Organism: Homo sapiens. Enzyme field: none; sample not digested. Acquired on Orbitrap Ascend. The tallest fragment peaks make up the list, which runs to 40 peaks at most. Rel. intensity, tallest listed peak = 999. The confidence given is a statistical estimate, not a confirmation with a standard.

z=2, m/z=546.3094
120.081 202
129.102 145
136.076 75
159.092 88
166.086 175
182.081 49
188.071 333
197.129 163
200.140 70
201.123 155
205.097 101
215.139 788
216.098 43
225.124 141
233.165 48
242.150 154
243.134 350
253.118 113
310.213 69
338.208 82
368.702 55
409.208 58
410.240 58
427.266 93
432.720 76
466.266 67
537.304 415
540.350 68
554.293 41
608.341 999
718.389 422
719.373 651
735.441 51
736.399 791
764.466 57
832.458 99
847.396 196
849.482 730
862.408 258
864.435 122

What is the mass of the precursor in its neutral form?
1090.604 Da, calculated as (m/z − 1.00728) × 2.

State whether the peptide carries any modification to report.
No reportable modification.

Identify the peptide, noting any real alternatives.
ELIQAKVGSF (confidence 0.99)

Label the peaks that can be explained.
608.34 y6; 736.40 y7; 215.14 a2; 849.48 y8; 719.37 y7-NH3; 718.39 y7-H2O; 537.30 y5; 243.13 b2; 120.08 Imm-F; 166.09 y1; 242.15 IQ internal; 225.12 b2-H2O; 253.12 y2; 832.46 y8-NH3; 427.27 QAKV internal; 338.21 b3-H2O; 200.14 AK internal; 466.27 b4-H2O; 409.21 y4; 764.47 b7-H2O; 368.70 y7²⁺

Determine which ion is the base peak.
m/z 608.341 represents y6, namely the last 6 residues (AKVGSF), charge 1+.

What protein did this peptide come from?
Caspase-2 (CASP2, P42575), residues 72 to 81.

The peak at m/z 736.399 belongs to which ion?
At m/z 736.399: y7, corresponding to the last 7 residues (QAKVGSF), charge 1+.

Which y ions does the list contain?
y1, y2, y4, y5, y6, y7 and y8.